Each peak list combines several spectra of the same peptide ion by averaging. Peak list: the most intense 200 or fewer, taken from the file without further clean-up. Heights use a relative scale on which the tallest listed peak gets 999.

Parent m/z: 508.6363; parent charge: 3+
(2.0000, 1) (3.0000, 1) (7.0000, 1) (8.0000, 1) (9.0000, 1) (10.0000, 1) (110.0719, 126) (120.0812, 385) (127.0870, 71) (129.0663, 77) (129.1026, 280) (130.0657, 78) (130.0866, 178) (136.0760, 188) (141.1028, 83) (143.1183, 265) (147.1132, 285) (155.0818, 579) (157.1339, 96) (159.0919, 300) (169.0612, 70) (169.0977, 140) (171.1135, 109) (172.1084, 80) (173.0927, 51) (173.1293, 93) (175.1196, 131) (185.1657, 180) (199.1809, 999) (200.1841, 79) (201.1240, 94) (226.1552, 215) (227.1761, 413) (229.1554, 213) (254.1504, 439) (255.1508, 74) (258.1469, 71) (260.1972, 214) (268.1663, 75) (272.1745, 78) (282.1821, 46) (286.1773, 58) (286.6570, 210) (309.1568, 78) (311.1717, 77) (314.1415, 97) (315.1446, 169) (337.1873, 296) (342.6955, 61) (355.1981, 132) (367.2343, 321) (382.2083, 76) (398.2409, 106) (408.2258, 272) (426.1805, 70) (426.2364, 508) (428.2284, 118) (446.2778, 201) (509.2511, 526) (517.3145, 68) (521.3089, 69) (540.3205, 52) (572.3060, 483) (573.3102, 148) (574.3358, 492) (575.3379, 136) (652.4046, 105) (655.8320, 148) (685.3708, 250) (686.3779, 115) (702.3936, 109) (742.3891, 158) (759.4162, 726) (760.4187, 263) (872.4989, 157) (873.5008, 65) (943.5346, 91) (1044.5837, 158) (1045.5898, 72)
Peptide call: ILPGVTAIGQGAWLK
Match confidence: high, 99%
Mods: none; Elemental formula: C72H118N18O18; Intensity explained: 57%; Protein match: Probable dimethyl sulfoxide reductase chain YnfF (ynfF, P77783); Location: 752-766; Residues whose order the peaks leave open: P3-V5
Peak assignments:
y1 147.1132
y2 260.1972
y3 446.2778
y4 517.3145
y5 574.3358
y6 702.3936
y7 759.4162
y8 872.4989
y9 943.5346
y10 1044.5837
b2 227.1761
b7 652.4046
y1-H2O 129.1026
y1-NH3 130.0866
y6-NH3 685.3708
y7-NH3 742.3891
a2 199.1809
internal PGV 254.1504
internal GVT 258.1469
internal LPG 268.1663
internal TAI 286.1773
internal GQGA 314.1415
internal GAW 315.1446
internal PGVT 355.1981
internal LPGV 367.2343
internal PGVTA 426.2364
internal GAWL 428.2284
immonium W 159.0919
a2 M+1 200.1841
internal PGV M+1 255.1508
y5 M+1 575.3379
y6-NH3 M+1 686.3779
y7 M+1 760.4187
y8 M+1 873.5008
y10 M+1 1045.5898

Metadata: organism=Escherichia coli. MS2 fragmentation method: HCD.